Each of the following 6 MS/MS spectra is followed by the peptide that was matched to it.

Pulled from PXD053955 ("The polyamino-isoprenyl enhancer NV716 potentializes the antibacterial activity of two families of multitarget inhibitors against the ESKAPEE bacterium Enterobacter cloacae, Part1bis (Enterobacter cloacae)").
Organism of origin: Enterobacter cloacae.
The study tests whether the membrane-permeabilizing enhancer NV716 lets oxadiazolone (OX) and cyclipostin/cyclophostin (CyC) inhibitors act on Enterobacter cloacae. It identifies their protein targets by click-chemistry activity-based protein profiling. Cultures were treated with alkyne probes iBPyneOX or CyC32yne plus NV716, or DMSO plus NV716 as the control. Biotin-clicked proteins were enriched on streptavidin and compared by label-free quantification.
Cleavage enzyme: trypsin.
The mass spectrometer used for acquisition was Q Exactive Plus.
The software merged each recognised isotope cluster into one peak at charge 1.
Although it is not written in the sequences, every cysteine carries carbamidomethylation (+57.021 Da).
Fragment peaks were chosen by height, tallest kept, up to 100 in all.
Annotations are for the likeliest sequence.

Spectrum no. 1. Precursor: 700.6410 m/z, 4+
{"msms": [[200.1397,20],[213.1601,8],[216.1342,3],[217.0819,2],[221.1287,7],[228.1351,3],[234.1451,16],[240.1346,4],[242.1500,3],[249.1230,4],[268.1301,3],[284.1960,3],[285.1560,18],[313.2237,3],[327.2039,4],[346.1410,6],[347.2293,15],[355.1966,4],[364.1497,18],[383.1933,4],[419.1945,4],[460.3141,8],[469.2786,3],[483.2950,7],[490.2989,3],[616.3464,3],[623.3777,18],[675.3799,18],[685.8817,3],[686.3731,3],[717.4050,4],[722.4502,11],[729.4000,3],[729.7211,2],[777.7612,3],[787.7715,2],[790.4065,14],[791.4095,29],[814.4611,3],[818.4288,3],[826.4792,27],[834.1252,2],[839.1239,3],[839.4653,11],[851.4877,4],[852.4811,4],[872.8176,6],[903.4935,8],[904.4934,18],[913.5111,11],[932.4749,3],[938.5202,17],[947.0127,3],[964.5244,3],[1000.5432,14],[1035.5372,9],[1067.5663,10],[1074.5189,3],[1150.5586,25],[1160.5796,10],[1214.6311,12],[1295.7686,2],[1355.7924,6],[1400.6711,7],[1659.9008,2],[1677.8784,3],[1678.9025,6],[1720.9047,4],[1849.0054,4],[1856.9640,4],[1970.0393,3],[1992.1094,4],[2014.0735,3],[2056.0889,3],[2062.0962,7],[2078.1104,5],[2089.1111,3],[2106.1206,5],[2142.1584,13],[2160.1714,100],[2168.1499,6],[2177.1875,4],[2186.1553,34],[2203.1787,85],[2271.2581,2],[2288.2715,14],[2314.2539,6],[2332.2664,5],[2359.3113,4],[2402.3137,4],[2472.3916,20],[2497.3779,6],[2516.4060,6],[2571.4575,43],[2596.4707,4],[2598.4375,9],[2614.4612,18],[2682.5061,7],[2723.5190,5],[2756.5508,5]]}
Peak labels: y(2)-18 216.1342 | y(2) 234.1451 | b(3)-17 268.1301 | int. VLA 284.1960 | b(3) 285.1560 | int. FES-18 346.1410 | y(3) 347.2293 | int. PGSI 355.1966 | int. FES 364.1497 | y(4) 460.3141 | b(5) 469.2786 | int. PGSIK 483.2950 | y(5) 623.3777 | y(6) 722.4502 | y(20)(3+) 777.7612 | y(7) 851.4877 | y(15)(2+) 903.4935 | y(8) 938.5202 | y(9) 1067.5663 | y(10) 1214.6311 | y(14) 1677.8784 | b(19) 2078.1104 | y(19)-18 2142.1584 | y(19) 2160.1714 | b(20) 2177.1875 | y(20)-17 2314.2539 | y(21) 2402.3137 | y(22)-18 2497.3779 | y(23)-18 2596.4707 | y(23) 2614.4612
Likeliest peptide: GQVLAK[Carbamyl]PGSIKPHTKFESEVYILSK [85%]
Precursor error: +0.7 ppm
Residues the ladder does not order: G1-Q2, P7-I10, P12-K15, S24-K25

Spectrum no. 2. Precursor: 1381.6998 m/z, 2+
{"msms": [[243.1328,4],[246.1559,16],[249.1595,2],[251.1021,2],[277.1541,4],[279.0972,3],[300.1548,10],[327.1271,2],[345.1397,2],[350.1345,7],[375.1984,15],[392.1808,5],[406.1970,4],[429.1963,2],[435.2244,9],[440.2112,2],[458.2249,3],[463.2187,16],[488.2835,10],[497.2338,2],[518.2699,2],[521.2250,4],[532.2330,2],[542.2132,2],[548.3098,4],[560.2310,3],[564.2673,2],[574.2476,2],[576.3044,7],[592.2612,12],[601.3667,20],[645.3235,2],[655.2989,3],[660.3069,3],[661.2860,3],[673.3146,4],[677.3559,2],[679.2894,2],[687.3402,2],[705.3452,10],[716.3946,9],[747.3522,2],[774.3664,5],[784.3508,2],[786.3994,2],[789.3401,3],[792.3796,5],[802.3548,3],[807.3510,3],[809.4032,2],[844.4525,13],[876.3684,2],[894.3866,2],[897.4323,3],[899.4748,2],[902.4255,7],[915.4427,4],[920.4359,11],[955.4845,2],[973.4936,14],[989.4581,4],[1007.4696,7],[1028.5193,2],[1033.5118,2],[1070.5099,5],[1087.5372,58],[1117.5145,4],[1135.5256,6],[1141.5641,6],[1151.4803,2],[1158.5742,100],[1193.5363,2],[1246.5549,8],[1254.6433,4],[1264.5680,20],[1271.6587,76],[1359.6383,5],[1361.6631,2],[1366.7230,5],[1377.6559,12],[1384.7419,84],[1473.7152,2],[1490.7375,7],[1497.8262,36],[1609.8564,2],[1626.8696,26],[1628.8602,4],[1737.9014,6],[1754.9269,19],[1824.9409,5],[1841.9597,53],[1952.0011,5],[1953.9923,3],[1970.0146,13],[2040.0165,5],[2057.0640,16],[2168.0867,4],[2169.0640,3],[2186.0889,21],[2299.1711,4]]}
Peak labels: int. LE 243.1328 | y(2) 246.1559 | int. YL-28 249.1595 | int. DY-28 251.1021 | int. YL 277.1541 | int. DY 279.0972 | b(3) 300.1548 | int. ESQ-18 327.1271 | int. ESQ 345.1397 | int. ADY 350.1345 | y(3) 375.1984 | int. DYL 392.1808 | int. YLE 406.1970 | a(4) 435.2244 | int. LESQ 458.2249 | b(4) 463.2187 | y(4) 488.2835 | int. DYLE 521.2250 | a(5) 548.3098 | b(5) 576.3044 | y(5) 601.3667 | b(6)-18 687.3402 | b(6) 705.3452 | y(6) 716.3946 | b(7)-18 774.3664 | b(7) 792.3796 | y(7) 844.4525 | b(8)-18 902.4255 | b(8) 920.4359 | y(8)-18 955.4845 | y(8) 973.4936 | b(9)-18 989.4581 | b(9) 1007.4696 | y(9)-17 1070.5099 | y(9) 1087.5372 | b(10)-18 1117.5145 | b(10) 1135.5256 | y(10) 1158.5742 | b(11)-18 1246.5549 | y(11)-17 1254.6433 | b(11) 1264.5680 | y(11) 1271.6587 | b(12)-18 1359.6383 | y(12)-18 1366.7230 | b(12) 1377.6559 | y(12) 1384.7419 | b(13)-17 1473.7152 | b(13) 1490.7375 | y(13) 1497.8262 | y(14)-17 1609.8564 | y(14) 1626.8696 | y(15)-17 1737.9014 | y(15) 1754.9269 | y(16)-17 1824.9409 | y(16) 1841.9597 | y(17)-18 1952.0011 | y(17) 1970.0146 | y(18)-17 2040.0165 | y(18) 2057.0640 | y(19)-18 2168.0867 | y(19)-17 2169.0640 | y(19) 2186.0889 | y(20) 2299.1711
Likeliest peptide: IADYLESQSQEILLANEQDLLEAR picked at isotope +1 [99%]
Residues the ladder does not order: I1-D3, A23-R24

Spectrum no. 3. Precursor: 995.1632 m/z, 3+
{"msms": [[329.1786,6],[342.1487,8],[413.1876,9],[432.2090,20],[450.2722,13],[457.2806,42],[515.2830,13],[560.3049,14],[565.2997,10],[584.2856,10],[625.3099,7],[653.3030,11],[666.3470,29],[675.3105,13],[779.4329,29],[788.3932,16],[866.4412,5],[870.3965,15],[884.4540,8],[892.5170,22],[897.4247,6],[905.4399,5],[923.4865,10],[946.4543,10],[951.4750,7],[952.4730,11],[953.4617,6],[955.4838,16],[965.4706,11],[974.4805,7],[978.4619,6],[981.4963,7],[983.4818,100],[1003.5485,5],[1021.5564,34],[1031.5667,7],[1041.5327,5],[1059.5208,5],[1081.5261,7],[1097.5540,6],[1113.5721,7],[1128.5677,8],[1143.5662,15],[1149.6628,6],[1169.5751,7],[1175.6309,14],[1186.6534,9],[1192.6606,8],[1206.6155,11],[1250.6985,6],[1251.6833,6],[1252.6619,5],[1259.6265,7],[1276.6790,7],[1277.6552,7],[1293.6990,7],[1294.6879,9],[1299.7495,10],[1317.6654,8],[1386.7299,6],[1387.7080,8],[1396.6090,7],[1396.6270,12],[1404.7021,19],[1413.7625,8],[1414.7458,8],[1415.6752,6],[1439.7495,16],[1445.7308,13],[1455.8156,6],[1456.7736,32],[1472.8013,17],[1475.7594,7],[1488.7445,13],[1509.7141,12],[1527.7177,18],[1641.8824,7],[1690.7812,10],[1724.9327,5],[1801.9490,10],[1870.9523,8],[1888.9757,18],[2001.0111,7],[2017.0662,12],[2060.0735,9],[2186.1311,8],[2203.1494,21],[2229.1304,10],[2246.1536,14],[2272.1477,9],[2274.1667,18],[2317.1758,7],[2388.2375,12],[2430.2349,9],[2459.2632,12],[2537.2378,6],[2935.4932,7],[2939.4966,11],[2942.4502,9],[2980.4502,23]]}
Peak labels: y(4) 450.2722 | int. TK[Carbamyl]EL 515.2830 | y(5) 565.2997 | b(12)(2+) 584.2856 | b(6) 625.3099 | y(6) 666.3470 | y(7) 779.4329 | b(9) 870.3965 | y(8) 892.5170 | y(16)(2+) 952.4730 | a(10) 955.4838 | b(10)-18 965.4706 | b(10) 983.4818 | y(9)-18 1003.5485 | y(9) 1021.5564 | y(10)-17 1175.6309 | y(10) 1192.6606 | y(11)-17 1276.6790 | y(11) 1293.6990 | b(14)-18 1396.6090 | y(12)-17 1439.7495 | y(12) 1456.7736 | b(15)-18 1509.7141 | b(15) 1527.7177 | b(16) 1690.7812 | y(17) 2001.0111
Likeliest peptide: ISVMGHGMGIPSCSIYTK[Carbamyl]ELITDFGVK [90%]
Precursor error: +0.8 ppm
Residues the ladder does not order: I1-H6, G7-G9, C13-I15, F24-K27

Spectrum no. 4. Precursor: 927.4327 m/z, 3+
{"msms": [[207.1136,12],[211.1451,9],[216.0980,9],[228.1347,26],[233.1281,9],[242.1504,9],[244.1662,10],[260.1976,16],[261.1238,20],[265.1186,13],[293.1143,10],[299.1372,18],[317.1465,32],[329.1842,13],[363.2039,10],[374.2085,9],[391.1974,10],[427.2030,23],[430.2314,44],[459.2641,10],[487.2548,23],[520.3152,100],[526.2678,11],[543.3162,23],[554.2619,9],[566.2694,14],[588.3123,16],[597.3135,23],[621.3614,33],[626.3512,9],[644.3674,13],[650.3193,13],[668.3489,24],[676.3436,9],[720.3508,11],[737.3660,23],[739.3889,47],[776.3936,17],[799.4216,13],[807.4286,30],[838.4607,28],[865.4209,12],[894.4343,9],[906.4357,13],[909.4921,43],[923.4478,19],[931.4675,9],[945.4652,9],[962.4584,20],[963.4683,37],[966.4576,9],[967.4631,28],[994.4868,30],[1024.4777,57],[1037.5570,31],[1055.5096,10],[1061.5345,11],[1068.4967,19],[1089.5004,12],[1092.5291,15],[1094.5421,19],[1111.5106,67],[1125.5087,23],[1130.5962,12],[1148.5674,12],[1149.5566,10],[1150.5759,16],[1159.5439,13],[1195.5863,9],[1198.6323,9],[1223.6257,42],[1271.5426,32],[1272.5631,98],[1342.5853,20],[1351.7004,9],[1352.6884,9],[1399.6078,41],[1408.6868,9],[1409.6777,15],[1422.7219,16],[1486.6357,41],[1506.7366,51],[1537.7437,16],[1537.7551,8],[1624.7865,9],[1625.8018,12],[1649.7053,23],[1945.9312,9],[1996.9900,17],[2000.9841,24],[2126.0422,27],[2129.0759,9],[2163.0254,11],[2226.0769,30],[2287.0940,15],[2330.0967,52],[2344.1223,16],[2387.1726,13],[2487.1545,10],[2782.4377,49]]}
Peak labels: int. SGA 216.0980 | y(2) 260.1976 | b(3)-18 299.1372 | b(3) 317.1465 | int. SQL 329.1842 | int. PYI 374.2085 | b(4) 430.2314 | int. TPLF 459.2641 | int. PLFE 487.2548 | y(4) 520.3152 | b(5) 543.3162 | y(5) 621.3614 | b(6)-18 626.3512 | b(6) 644.3674 | int. PLFEY 650.3193 | y(7) 807.4286 | y(8) 967.4631 | y(9) 1024.4777 | y(10) 1111.5106 | b(10) 1130.5962 | y(11) 1271.5426 | y(12) 1342.5853 | y(13) 1399.6078 | y(14) 1486.6357 | y(15) 1649.7053
Likeliest peptide: TSQLITPLFEYSGACSGCGETPYIK picked at isotope +1 [90%]
Residues the ladder does not order: T1-Q3, P7-E10, G19-E20, P22-Y23, I24-K25

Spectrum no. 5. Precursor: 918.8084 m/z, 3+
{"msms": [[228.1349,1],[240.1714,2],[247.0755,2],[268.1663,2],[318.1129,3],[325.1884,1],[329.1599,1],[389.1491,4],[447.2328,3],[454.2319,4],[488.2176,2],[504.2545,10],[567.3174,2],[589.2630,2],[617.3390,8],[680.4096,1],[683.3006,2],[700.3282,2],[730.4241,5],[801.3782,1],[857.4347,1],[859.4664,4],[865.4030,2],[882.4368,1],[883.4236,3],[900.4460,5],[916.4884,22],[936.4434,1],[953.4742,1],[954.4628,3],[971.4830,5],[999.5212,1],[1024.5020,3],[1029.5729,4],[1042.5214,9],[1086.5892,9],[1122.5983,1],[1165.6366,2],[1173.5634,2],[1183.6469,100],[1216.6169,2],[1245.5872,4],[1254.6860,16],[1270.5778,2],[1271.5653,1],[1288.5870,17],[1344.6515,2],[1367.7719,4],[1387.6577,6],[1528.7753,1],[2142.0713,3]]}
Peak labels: b(2) 228.1349 | int. MD 247.0755 | int. PGI 268.1663 | int. AMD 318.1129 | int. PGIG 325.1884 | int. AAMD 389.1491 | y(4) 447.2328 | int. PGIGE 454.2319 | y(5) 504.2545 | int. PGIGEI 567.3174 | y(6) 617.3390 | b(6)-17 683.3006 | b(6) 700.3282 | y(7) 730.4241 | b(7) 801.3782 | y(8) 859.4664 | b(8)-18 882.4368 | b(8)-17 883.4236 | b(8) 900.4460 | y(9) 916.4884 | b(9)-18 953.4742 | b(9)-17 954.4628 | b(9) 971.4830 | b(10)-18 1024.5020 | y(10) 1029.5729 | b(10) 1042.5214 | y(11) 1086.5892 | y(12)-18 1165.6366 | b(11) 1173.5634 | y(12) 1183.6469 | y(13) 1254.6860 | b(12)-18 1270.5778 | b(12)-17 1271.5653 | b(12) 1288.5870 | y(14) 1367.7719 | b(13) 1387.6577
Likeliest peptide: LNEDGK[Carbamyl]TVAAMDVLAPGIGEIIGGSQR [85%]
Precursor error: +0.6 ppm
Residues the ladder does not order: L1-N2, E3-K6, G24-R27

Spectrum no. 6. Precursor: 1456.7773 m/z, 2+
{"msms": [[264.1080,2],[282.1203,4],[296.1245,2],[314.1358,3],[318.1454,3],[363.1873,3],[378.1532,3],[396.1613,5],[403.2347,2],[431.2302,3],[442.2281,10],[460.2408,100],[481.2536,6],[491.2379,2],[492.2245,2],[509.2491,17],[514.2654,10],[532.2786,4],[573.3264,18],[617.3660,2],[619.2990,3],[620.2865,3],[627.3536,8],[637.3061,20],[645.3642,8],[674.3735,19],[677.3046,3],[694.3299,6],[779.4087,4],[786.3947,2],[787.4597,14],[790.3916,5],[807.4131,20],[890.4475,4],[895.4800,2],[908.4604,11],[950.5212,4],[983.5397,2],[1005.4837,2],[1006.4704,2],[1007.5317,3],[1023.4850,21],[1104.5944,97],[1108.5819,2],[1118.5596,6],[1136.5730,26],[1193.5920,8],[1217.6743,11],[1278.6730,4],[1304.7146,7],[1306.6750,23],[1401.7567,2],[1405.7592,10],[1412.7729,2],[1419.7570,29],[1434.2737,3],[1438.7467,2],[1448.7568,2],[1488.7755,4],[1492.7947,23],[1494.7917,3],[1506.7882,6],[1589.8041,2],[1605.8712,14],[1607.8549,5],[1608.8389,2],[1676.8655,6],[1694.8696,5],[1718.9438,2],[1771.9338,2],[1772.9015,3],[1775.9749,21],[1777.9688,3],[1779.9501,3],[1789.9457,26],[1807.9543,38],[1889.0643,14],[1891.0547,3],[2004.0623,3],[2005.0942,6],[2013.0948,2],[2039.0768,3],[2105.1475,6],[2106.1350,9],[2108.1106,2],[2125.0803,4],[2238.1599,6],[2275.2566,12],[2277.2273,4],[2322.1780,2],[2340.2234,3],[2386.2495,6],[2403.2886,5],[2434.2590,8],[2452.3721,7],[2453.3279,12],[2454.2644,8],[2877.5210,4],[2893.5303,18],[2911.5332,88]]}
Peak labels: b(3)-18 264.1080 | b(3) 282.1203 | int. PSE-18 296.1245 | int. PSE 314.1358 | int. PGY 318.1454 | y(3) 363.1873 | b(4)-18 378.1532 | b(4) 396.1613 | int. LPGY 431.2302 | y(4)-18 442.2281 | y(4) 460.2408 | a(5) 481.2536 | b(5)-18 491.2379 | b(5)-17 492.2245 | b(5) 509.2491 | int. PGYLT 532.2786 | y(5) 573.3264 | b(6)-18 619.2990 | b(6)-17 620.2865 | b(6) 637.3061 | int. PGYLTL 645.3642 | y(6) 674.3735 | b(7)-17 677.3046 | b(7) 694.3299 | y(7) 787.4597 | b(8)-17 790.3916 | b(8) 807.4131 | b(9)-18 890.4475 | b(18)-18(2+) 895.4800 | b(9) 908.4604 | y(8) 950.5212 | b(10)-18 1005.4837 | b(10)-17 1006.4704 | y(9) 1007.5317 | b(10) 1023.4850 | y(10) 1104.5944 | a(11) 1108.5819 | b(11)-18 1118.5596 | b(11) 1136.5730 | b(12) 1193.5920 | y(11) 1217.6743 | a(13) 1278.6730 | y(12) 1304.7146 | b(13) 1306.6750 | b(14)-18 1401.7567 | y(13) 1405.7592 | b(14) 1419.7570 | b(15)-18 1488.7755 | y(14) 1492.7947 | b(15) 1506.7882 | b(16)-18 1589.8041 | y(15) 1605.8712 | b(16) 1607.8549 | b(17)-18 1676.8655 | b(17) 1694.8696 | y(16) 1718.9438 | y(17) 1775.9749 | a(18) 1779.9501 | b(18)-18 1789.9457 | b(18) 1807.9543 | y(18) 1889.0643 | y(19) 2004.0623 | y(20) 2105.1475 | y(20) iso1 2106.1350 | b(21) 2125.0803 | b(22) 2238.1599 | y(22) 2275.2566 | b(23)-17 2322.1780 | y(23)-17 2386.2495 | y(23) 2403.2886 | parent 2911.5332
Likeliest peptide: GHSNIQGLTDLGLLSTSLPGYLTLPSEK picked at isotope +1 [99%]
Residues the ladder does not order: G1-S3, S26-K28